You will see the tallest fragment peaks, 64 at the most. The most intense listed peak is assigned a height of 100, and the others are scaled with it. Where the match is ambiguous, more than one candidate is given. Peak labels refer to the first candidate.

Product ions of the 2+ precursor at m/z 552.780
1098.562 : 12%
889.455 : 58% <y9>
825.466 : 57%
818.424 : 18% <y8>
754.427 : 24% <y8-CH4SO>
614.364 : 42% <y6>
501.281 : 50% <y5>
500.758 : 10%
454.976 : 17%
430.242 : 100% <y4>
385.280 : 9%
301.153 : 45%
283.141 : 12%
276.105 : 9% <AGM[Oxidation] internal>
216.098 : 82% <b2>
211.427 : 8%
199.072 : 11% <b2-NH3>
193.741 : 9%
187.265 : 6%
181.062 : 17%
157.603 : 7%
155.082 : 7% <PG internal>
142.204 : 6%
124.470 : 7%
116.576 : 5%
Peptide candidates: {"SQAGM[Oxidation]LAPGTR": "99%"}
Modifications: oxidation on M5
Chemical formula: C44H77N15O16S
Monoisotopic mass: 1103.5393 Da
Matched intensity: 64%
Precursor neutral mass: 1103.545 Da
Order not shown by the fragments: S1-Q2, G4-M5, P8-R11

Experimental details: The specimen is from Homo sapiens. The spectra were recorded with HCD fragmentation.